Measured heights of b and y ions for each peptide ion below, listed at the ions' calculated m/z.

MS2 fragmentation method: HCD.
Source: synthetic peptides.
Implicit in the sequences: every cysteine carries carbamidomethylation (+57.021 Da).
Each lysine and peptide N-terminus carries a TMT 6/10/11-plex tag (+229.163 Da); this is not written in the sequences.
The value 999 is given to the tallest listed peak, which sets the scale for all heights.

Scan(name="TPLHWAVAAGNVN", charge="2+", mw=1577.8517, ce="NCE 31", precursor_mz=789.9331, mz=[133.06, 232.13, 331.22, 346.17, 403.19, 468.27, 474.23, 517.80, 541.35, 545.27, 553.32, 588.84, 617.35, 644.34, 674.37, 678.41, 723.91, 864.49, 935.53, 1034.60, 1105.64, 1176.67, 1233.69, 1347.74], h=[40, 60, 90, 10, 20, 999, 40, 839, 110, 50, 719, 320, 320, 20, 470, 280, 230, 100, 140, 130, 70, 20, 10, 10], ion=["y1", "y2", "b1", "y3", "y4", "b6^2", "y5", "b7^2", "b3", "y6", "b8^2", "b9^2", "b10^2", "y7", "b11^2", "b4", "b12^2", "b5", "b6", "b7", "b8", "b9", "b10", "b11"])

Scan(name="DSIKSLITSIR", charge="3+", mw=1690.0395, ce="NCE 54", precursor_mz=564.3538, mz=[175.12, 288.20, 345.20, 375.24, 432.23, 451.79, 476.28, 495.31, 545.31, 551.85, 589.37, 608.39, 789.48], h=[999, 110, 579, 110, 619, 350, 110, 480, 320, 210, 80, 40, 80], ion=["y1", "y2", "b1", "y3", "b2", "b4^2", "y4", "b5^2", "b3", "b6^2", "y5", "b7^2", "y7"])

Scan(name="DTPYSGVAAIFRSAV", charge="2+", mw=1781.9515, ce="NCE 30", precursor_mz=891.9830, mz=[189.12, 345.20, 432.26, 446.24, 579.32, 669.36, 692.41, 706.36, 719.89, 754.41, 763.45, 793.39, 797.92, 833.44, 834.48, 850.41, 933.55, 949.48, 990.57, 1020.52, 1077.61, 1091.56, 1204.64, 1240.67, 1337.72, 1351.71, 1438.77], h=[10, 999, 70, 839, 120, 20, 70, 120, 20, 400, 110, 130, 160, 240, 160, 120, 40, 150, 150, 140, 140, 170, 120, 50, 569, 30, 320], ion=["y2", "b1", "y4", "b2", "y5", "y13^2", "y6", "b4", "y14^2", "b12^2", "y7", "b5", "b13^2", "b14^2", "y8", "b6", "y9", "b7", "y10", "b8", "y11", "b9", "b10", "y12", "y13", "b11", "y14"])

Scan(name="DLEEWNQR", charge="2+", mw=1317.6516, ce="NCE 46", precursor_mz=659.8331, mz=[175.12, 303.18, 345.20, 417.22, 431.20, 458.28, 587.32, 603.30, 716.37, 732.34, 861.38, 902.45, 974.47, 1016.49], h=[609, 140, 999, 90, 10, 420, 909, 240, 679, 140, 50, 40, 210, 30], ion=["y1", "y2", "b1", "y3", "y6^2", "b2", "b3", "y4", "b4", "y5", "y6", "b5", "y7", "b6"])

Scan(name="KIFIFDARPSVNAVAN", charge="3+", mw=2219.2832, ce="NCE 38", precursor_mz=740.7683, mz=[133.06, 204.10, 294.22, 303.17, 350.76, 424.29, 480.84, 554.37, 587.43, 611.88, 647.40, 700.51, 725.45, 817.50, 867.03, 924.05, 959.57, 998.54, 1009.10, 1044.62, 1107.73, 1113.56, 1222.76, 1260.63, 1373.72, 1520.79], h=[690, 416, 285, 12, 369, 690, 309, 95, 238, 999, 107, 83, 155, 36, 95, 678, 606, 167, 167, 36, 24, 24, 309, 36, 24, 24], ion=["y1", "y2", "b1^2", "y3", "b2^2", "b3^2", "b4^2", "b5^2", "b1", "b6^2", "b7^2", "b2", "b8^2", "b10^2", "b11^2", "b12^2", "b13^2", "y10", "b14^2", "b15^2", "b5", "y11", "b6", "y12", "y13", "y14"])

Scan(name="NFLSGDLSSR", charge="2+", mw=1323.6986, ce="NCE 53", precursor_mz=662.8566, mz=[175.12, 262.15, 344.21, 349.18, 462.27, 491.28, 577.29, 604.37, 634.32, 691.40, 721.35, 748.42, 863.45], h=[639, 130, 999, 90, 370, 529, 10, 120, 20, 40, 20, 30, 110], ion=["y1", "y2", "b1", "y3", "y4", "b2", "y5", "b3", "y6", "b4", "y7", "b5", "b6"])

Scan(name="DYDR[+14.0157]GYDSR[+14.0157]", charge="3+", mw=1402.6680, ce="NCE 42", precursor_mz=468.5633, mz=[189.13, 276.17, 345.20, 391.19, 397.21, 425.72, 448.71, 507.25, 508.26, 530.25, 554.26, 564.76, 608.28, 611.28, 623.29], h=[180, 999, 210, 210, 30, 30, 20, 40, 80, 120, 40, 190, 10, 190, 200], ion=["y1", "y2", "b1", "y3", "b4^2", "b5^2", "y7^2", "b6^2", "b2", "y8^2", "y4", "b7^2", "b8^2", "y5", "b3"])

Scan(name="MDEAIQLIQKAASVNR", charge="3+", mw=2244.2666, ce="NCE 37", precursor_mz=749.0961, mz=[175.12, 289.16, 361.21, 388.23, 475.26, 476.24, 487.80, 546.30, 551.83, 605.28, 608.37, 617.34, 664.91, 676.32, 728.94, 785.49, 789.40, 814.98, 821.00, 850.49, 885.53, 886.01, 917.46, 943.04, 974.59, 1030.54, 1036.08, 1102.65, 1143.63, 1215.74, 1328.82, 1456.88], h=[754, 70, 210, 88, 158, 666, 105, 175, 175, 386, 140, 368, 123, 999, 298, 140, 614, 263, 245, 263, 456, 614, 596, 350, 175, 333, 491, 386, 158, 193, 140, 88], ion=["y1", "y2", "b1", "y3", "y4", "b2", "y7^2", "y5", "y8^2", "b3", "y9^2", "y6", "y10^2", "b4", "y11^2", "y12^2", "b5", "b10^2", "y13^2", "b11^2", "y14^2", "b12^2", "b6", "y15^2", "y7", "b7", "b15^2", "y8", "b8", "y9", "y10", "y11"])

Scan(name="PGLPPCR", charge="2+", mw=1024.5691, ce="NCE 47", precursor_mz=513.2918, mz=[175.12, 335.15, 384.24, 432.20, 497.33, 529.26, 642.34, 699.36], h=[420, 40, 629, 90, 999, 440, 40, 80], ion=["y1", "y2", "b2", "y3", "b3", "y4", "y5", "y6"])